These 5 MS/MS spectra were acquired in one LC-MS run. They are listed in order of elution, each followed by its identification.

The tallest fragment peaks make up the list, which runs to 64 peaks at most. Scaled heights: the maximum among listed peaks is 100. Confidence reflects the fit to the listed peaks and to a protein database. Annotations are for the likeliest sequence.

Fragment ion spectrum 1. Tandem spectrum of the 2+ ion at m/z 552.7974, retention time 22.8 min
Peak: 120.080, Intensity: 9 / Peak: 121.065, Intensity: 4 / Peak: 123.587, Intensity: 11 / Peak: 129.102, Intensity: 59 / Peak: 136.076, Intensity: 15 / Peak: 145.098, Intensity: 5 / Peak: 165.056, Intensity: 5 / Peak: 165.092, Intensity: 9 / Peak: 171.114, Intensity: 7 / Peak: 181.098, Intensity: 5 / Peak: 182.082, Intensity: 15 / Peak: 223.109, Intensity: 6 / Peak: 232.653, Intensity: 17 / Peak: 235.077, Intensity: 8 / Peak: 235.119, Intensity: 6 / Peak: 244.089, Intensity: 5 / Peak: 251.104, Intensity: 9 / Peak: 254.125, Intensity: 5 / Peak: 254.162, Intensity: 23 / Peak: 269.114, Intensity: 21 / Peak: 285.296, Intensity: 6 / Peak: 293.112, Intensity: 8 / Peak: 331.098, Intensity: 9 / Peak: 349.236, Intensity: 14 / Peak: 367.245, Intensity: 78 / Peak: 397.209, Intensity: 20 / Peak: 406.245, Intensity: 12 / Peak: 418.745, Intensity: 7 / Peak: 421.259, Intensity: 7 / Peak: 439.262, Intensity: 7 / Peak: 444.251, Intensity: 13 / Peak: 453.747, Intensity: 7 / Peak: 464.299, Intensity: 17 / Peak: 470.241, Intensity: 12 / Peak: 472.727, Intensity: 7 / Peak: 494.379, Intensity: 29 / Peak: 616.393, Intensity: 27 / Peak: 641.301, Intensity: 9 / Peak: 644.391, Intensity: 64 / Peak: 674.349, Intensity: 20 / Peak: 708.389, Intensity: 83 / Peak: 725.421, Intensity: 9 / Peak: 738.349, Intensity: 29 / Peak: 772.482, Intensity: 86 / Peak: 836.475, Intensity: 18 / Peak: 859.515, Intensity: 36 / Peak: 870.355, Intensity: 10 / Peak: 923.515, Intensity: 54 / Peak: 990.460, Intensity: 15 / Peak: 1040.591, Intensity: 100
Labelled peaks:
y1: 182.08
y2: 269.11
y3: 397.21
y5: 641.30
y6: 738.35
b2: 254.16
b3: 367.25
b4: 464.30
b4 2+: 232.65
b6: 708.39
b7: 836.48
b7 2+: 418.75
b8: 923.52
y2-H2O: 251.10
y6-CH4SO: 674.35
b3-H2O: 349.24
b6-CH4SO: 644.39
b7-CH4SO: 772.48
b8-CH4SO: 859.52
b8-NH3 2+: 453.75
PPM[+15.9949]K internal: 470.24
immonium Y: 136.08
Suggested sequence: RPLPPM[+15.9949]KSY - 0.99
Mods: oxidation on M6 | Calculated mass: 1103.5798 Da | Error: +0.4 ppm | From protein: Large ribosomal subunit protein uL2m (MRPL2, Q5T653) | Position in protein: 287-295 | Order not fixed by the main ion series: R1-P2, P5-M6

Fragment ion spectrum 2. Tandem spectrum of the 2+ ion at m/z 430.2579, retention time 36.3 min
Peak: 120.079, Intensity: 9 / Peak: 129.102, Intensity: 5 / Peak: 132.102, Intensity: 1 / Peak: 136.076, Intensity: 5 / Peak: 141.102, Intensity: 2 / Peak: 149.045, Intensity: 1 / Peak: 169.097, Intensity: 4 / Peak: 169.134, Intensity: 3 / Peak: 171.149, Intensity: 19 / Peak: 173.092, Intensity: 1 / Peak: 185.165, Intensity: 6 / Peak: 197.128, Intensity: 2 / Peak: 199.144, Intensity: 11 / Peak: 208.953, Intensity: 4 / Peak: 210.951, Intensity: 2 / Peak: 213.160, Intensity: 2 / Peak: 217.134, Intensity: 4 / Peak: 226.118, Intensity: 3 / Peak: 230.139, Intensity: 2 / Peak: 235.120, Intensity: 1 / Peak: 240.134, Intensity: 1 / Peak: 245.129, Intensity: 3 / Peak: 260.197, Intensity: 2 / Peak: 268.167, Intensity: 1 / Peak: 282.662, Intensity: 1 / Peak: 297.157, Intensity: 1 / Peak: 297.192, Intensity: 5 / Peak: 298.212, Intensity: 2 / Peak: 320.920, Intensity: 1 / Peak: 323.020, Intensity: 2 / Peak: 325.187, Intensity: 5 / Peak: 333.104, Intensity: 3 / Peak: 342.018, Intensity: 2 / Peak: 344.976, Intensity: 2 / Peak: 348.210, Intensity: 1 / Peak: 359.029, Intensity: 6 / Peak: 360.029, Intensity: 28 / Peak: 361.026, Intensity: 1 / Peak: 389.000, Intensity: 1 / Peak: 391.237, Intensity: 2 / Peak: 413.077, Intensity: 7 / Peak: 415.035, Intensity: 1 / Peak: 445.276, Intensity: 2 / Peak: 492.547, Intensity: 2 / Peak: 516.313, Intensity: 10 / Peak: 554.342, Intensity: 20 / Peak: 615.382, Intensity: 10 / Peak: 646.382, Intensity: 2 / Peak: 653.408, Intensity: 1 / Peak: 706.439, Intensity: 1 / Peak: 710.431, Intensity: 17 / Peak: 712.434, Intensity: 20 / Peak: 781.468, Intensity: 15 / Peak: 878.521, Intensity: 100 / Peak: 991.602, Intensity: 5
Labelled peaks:
y1: 132.10
y2: 260.20
y4: 445.28
y5: 516.31
y6: 615.38
y7: 712.43
b2: 245.13
y7-NH3 2+: 348.21
a2: 217.13
immonium F: 120.08
Suggested sequence: FPVAGQKL - 0.99
Mods: none | Calculated mass: 858.4963 Da | Error: +5.7 ppm | Order not fixed by the main ion series: G5-Q6

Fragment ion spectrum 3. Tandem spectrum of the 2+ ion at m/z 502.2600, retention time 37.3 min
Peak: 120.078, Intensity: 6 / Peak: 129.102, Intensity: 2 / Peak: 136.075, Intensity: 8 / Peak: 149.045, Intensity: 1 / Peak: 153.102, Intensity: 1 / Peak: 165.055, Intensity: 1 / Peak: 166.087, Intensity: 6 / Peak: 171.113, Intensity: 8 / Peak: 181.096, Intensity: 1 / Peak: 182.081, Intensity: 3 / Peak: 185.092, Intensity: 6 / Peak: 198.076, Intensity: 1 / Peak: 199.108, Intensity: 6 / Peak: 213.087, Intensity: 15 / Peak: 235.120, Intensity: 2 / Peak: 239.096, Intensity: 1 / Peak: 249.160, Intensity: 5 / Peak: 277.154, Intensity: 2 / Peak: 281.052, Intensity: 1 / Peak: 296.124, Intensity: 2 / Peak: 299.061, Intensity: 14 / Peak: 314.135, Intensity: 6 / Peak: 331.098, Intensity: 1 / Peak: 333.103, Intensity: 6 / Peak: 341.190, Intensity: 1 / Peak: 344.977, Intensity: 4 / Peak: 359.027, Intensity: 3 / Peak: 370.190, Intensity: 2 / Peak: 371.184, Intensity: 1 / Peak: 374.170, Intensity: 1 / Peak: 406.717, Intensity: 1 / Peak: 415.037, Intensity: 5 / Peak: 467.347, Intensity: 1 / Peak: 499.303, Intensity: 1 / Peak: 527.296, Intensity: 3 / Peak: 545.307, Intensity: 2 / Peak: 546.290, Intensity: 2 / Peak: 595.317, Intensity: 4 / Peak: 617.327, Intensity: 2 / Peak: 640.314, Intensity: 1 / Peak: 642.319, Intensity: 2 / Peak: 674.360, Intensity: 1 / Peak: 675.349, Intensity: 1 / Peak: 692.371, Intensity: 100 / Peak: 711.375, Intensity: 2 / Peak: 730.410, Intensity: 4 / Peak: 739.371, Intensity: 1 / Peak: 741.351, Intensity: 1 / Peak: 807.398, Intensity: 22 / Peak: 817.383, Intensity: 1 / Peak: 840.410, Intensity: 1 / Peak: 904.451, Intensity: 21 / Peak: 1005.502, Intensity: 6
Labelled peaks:
y1: 182.08
y2: 296.12
y5: 595.32
y6: 692.37
y7: 807.40
y8: 904.45
y6-H2O: 674.36
y6-NH3: 675.35
PD internal: 213.09
immonium Y: 136.08
Suggested sequence: VPDPSLVNY - 0.99
Mods: none | Calculated mass: 1002.5022 Da | Error: +3.2 ppm | From protein: Pappalysin-2 (PAPPA2, Q9BXP8) | Position in protein: 1466-1474 | Order not fixed by the main ion series: S5-V7

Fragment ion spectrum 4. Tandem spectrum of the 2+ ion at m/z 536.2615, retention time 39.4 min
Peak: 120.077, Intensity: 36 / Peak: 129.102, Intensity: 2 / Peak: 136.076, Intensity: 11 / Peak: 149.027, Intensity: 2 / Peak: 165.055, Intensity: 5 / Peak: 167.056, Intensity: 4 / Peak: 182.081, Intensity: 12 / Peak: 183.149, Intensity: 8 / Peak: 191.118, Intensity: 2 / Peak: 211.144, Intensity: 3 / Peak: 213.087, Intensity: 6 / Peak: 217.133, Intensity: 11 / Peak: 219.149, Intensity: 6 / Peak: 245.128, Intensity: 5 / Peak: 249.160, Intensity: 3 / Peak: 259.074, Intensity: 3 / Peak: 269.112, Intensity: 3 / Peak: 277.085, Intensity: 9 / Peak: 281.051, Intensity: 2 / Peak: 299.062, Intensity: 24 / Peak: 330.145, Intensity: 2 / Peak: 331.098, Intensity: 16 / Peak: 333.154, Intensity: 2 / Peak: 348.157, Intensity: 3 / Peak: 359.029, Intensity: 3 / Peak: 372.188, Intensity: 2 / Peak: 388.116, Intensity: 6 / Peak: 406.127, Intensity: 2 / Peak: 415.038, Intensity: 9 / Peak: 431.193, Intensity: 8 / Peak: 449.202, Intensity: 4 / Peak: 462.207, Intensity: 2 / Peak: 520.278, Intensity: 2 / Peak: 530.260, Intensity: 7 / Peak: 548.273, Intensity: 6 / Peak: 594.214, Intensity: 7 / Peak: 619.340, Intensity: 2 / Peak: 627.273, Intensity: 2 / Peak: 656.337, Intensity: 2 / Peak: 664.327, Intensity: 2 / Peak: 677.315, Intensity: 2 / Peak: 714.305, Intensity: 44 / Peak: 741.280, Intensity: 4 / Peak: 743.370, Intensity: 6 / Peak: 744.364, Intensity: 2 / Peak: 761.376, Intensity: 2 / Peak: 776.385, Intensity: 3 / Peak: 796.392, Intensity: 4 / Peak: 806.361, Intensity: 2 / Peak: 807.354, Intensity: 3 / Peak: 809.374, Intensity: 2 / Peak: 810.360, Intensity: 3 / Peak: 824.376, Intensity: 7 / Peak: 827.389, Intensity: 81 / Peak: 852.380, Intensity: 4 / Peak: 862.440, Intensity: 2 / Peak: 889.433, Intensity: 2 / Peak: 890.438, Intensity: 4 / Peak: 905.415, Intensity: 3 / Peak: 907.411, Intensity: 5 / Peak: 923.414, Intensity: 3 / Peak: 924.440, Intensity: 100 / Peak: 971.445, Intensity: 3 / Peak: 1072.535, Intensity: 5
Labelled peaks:
y1: 182.08
y2: 269.11
y5: 627.27
y6: 714.31
y7: 827.39
y8: 924.44
b2: 245.13
b8: 890.44
y7-H2O: 809.37
y7-NH3: 810.36
y8-NH3: 907.41
a2: 217.13
a8: 862.44
PL-CO internal: 183.15
PL internal: 211.14
PLSRDS internal: 656.34
immonium Y: 136.08
Suggested sequence: FPLSRDSSY - 0.99
Mods: none | Calculated mass: 1070.5033 Da | Error: +4.8 ppm | From protein: Transmembrane protein 131-like (TMEM131L, A2VDJ0) | Position in protein: 1597-1605 | Order not fixed by the main ion series: R5-S7

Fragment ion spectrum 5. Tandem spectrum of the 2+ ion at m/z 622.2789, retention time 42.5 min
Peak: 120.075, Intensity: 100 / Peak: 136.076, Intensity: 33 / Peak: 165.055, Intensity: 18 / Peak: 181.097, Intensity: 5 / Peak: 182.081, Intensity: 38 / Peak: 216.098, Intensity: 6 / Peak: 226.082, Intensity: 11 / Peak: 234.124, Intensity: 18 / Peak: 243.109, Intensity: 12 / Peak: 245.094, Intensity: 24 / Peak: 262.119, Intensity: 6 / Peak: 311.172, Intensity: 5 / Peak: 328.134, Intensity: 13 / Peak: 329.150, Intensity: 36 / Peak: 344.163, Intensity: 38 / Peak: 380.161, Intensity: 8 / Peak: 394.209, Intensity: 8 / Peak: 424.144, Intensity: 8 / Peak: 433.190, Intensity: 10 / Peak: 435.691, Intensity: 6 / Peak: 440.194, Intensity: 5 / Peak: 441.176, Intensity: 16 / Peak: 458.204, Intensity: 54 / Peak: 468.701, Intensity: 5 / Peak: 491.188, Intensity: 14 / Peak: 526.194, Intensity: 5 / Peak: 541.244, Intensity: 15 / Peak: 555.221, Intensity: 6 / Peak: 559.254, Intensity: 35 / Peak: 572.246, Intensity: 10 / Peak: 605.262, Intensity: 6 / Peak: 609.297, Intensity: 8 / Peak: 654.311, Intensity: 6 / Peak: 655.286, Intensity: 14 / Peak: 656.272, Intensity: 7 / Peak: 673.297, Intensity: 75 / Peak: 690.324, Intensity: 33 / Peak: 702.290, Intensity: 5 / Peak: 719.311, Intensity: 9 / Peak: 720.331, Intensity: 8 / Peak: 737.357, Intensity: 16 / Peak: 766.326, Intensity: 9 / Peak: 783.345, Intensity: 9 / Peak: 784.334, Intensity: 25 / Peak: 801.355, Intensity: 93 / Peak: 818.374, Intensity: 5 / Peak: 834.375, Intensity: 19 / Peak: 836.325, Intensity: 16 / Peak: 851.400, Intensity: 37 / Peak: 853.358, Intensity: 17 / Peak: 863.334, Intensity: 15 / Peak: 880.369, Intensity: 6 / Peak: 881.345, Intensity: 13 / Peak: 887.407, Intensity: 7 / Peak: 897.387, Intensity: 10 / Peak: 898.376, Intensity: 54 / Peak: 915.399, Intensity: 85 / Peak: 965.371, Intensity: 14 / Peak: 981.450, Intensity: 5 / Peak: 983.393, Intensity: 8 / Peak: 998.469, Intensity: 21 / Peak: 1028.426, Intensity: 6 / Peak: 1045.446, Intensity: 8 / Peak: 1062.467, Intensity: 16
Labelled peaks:
y1: 182.08
y2: 329.15
b2: 245.09
b3: 344.16
b4: 458.20
b5: 559.25
b6: 673.30
b7: 801.36
b8: 915.40
b9: 1062.47
y8-H2O: 981.45
b2-CH4SO: 181.10
b4-CH4SO: 394.21
b4-H2O: 440.19
b4-NH3: 441.18
b5-H2O: 541.24
b6-CH4SO: 609.30
b6-H2O: 655.29
b6-NH3: 656.27
b7-CH4SO: 737.36
b7-H2O: 783.35
b7-NH3: 784.33
b8-CH4SO: 851.40
b8-H2O: 897.39
b8-NH3: 898.38
b9-CH4SO: 998.47
b9-NH3: 1045.45
a8: 887.41
NT internal: 216.10
NF-CO internal: 234.12
NQ internal: 243.11
NF internal: 262.12
PVN internal: 311.17
immonium Y: 136.08
Suggested sequence: M[+15.9949]PVNTNQNFY - 0.90; PM[+15.9949]VNTNQNFY - 0.10
Two adjacent residues could be the other way round.
Mods: oxidation on M1 | Calculated mass: 1242.5339 Da | Error: +7.5 ppm | From protein: SCY1-like protein 2 (SCYL2, Q6P3W7) | Position in protein: 786-795 | Order not fixed by the main ion series: M1-P2

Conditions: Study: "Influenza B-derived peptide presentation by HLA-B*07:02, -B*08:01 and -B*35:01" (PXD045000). Organism(s): Homo sapiens. Conditions of this sample: strain: C1R.B*35:01; material: B-lymphoblastoid cells; genotype: transfected with HLA-B*35:01; treatment: uninfected; extract: HLA class I peptides immunopurified with W6/32 antibody; fraction: pool 5. Protease digestion: not performed. Which instrument? Q Exactive.